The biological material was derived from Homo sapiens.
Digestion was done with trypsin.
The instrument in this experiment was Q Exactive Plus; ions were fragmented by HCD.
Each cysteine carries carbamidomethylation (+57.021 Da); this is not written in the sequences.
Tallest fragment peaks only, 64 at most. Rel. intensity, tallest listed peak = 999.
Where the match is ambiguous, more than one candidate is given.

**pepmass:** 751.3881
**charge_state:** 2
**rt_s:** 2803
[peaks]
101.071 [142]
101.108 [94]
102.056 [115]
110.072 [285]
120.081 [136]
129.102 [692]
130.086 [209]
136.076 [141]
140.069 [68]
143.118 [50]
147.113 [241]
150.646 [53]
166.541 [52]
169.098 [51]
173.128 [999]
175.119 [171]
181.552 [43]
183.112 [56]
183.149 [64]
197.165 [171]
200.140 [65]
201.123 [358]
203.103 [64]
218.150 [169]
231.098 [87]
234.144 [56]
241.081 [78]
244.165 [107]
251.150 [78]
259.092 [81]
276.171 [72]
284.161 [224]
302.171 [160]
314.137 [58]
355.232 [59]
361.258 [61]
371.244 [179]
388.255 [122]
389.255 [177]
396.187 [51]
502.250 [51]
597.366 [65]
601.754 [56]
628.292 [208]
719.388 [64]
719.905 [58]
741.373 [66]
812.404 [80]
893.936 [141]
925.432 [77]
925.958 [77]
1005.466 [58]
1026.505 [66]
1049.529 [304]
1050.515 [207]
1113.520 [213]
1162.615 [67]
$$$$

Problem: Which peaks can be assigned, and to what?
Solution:
ion	m/z
y1+ +K	147.11
y2+ +S	234.14
y6+	628.29
y7+ +I	741.37
y8+ +A	812.40
y11+ +PGM(ox)	1113.52
b2+ +KF	276.17
b3+ +L	389.26
y1-H2O+	129.10
y1-NH3+	130.09
y11-CH4SO+	1049.53
b3-H2O+	371.24
a1+	101.11
a3+	361.26
precursor-CH4SO++	719.39
imm(F)	120.08
imm(Y)	136.08

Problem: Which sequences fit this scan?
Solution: KFLPGM(ox)AIGYSSSK
Assignment confidence: 99%

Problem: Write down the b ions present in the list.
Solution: b2 and b3.

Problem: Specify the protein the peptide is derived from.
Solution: Spermidine synthase (SRM, P19623), residues 135 to 148.

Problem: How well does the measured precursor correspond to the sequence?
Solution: -2.0 ppm, based on a calculated m/z of 751.3896.